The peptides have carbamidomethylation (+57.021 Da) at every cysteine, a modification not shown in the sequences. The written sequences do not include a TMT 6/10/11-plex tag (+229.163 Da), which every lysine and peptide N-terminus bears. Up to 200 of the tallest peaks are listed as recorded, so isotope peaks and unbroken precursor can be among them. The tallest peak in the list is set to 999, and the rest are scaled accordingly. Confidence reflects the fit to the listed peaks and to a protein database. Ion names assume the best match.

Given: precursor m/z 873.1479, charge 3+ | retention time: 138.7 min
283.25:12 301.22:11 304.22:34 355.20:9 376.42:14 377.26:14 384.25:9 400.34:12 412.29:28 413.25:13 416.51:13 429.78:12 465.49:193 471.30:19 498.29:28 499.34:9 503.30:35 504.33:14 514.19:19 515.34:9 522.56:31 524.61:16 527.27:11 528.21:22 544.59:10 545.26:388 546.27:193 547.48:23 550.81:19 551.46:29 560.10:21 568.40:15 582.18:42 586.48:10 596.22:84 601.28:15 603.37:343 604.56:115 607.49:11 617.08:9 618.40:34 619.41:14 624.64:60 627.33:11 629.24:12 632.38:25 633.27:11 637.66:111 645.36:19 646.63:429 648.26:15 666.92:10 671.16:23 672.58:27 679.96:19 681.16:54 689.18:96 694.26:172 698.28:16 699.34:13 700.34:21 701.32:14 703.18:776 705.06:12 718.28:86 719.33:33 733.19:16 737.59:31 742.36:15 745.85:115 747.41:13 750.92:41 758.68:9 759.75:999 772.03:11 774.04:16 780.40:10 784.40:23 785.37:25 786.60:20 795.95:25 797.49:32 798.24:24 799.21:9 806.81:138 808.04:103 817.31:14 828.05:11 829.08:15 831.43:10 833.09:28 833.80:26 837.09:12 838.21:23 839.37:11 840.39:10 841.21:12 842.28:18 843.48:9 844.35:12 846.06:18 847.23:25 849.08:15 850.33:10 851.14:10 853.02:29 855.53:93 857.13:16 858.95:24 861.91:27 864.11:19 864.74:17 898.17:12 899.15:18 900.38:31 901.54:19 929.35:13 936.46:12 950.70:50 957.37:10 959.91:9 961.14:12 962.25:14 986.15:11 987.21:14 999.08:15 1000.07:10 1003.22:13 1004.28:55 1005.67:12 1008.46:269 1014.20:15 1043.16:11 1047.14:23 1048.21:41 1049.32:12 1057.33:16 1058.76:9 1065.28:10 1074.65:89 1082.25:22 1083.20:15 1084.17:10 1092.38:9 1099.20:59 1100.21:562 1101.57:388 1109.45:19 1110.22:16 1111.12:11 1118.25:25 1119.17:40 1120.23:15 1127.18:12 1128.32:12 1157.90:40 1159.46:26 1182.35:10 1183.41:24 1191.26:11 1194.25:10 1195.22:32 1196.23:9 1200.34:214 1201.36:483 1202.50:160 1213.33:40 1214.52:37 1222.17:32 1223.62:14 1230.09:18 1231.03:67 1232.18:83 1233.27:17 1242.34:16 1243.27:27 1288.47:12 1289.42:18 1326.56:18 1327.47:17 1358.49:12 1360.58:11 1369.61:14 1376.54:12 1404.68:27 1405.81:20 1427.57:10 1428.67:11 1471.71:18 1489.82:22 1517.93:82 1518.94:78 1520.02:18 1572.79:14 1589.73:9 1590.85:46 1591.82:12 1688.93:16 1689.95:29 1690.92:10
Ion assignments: y2 = 304.22, y5 = 603.37, y6 = 718.28, y10 = 1100.21, b5(2+) = 465.49, b7(2+) = 596.22, b8(2+) = 646.63, b9 = 1404.68, b9(2+) = 703.18, b10 = 1517.93, b10(2+) = 759.75, b14(2+) = 950.70, b15(2+) = 1008.46, b18(2+) = 1157.90, b19(2+) = 1222.17, y4-18 = 528.21, y6-18 = 700.34, b4-17 = 797.49, y5 13C = 604.56, y6 13C = 719.33, b9 13C = 1405.81, b10 13C = 1518.94
Shortlist:
1. AVGKDNFTLIPEGVN(+0.98)GIEER, firm
Modified residues: deamidation on N15
Molecular formula: C110[13C]8H191N27[15N]2O37
Calculated monoisotopic mass: 2616.4165 Da
Mass error: +2.1 ppm
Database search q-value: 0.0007
Species: Homo sapiens
Order not shown by the fragments: A1-D5, N6-F7, P11-V14, G16-E18

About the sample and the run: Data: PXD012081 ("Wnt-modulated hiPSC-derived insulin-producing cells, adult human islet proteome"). The specimen is from Homo sapiens. Experimental condition: run type: fraction series; material: hiPSC-derived pancreatic endocrine cells and adult pancreatic islets (mixed in TMT pool); extract: basic pH reversed-phase peptide fraction. Digestion of the proteins employed trypsin. Acquisition details: instrument Orbitrap Fusion, fragmentation CID. Fragment m/z values are accurate only to about 0.5.